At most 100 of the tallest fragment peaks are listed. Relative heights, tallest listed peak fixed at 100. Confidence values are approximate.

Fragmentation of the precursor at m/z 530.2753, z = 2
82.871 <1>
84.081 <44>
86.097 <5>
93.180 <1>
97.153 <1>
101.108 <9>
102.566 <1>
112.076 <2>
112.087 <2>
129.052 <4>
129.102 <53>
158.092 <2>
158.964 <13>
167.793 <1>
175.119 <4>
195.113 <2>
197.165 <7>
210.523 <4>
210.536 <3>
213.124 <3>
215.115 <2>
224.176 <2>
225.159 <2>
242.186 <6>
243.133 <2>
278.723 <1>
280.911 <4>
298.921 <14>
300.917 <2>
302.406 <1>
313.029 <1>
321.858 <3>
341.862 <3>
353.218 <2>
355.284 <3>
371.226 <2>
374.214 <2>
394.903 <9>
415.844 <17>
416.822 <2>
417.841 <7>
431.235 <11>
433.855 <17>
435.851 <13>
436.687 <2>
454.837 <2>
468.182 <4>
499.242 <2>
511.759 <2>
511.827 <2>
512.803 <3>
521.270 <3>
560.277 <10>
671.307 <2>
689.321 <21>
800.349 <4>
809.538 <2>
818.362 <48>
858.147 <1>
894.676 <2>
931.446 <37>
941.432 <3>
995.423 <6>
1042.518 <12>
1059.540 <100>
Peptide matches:
1) KLEEEGAAGR: very strong
Modified residues: none
Chemical formula: C43H74N14O17
Monoisotopic mass: 1058.5356 Da
Precursor mass error: +0.4 ppm
Explained intensity: 57%
Backbone bonds with an ion: 7 of 9
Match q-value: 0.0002
Observed mass: 1058.536 Da
Residues the ladder does not order: A7-G9
Ion assignments: y1+ 175.119, y4+ 374.214, y5+ 431.235, y6+ 560.277, y7+ 689.321, y8+ 818.362, y9+ 931.446, b2+ 242.186, b3+ 371.226, y1-NH3+ 158.092, y2-NH3+ 215.115, y7-H2O+ 671.307, y8-H2O+ 800.349, b2-H2O+ 224.176, b2-NH3+ 225.159, b3-H2O+ 353.218, a1+ 101.108, parent-H2O++ 521.270, parent+ 1059.540, immonium K-NH3 84.081, immonium L/I 86.097, immonium R-NH3 112.087

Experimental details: Organism(s): Nitrososphaera viennensis EN76. Experimental condition: strain: EN76; material: membrane fraction; medium: freshwater medium with ammonium chloride and pyruvate; setting: continuous bioreactor culture; extract: n-dodecyl-beta-D-maltoside solubilised membrane proteins, gel bands. For digestion, trypsin was used. Acquisition instrument: Q Exactive HF. Fragment m/z values are singly charged equivalents where a charge could be assigned, and as recorded otherwise.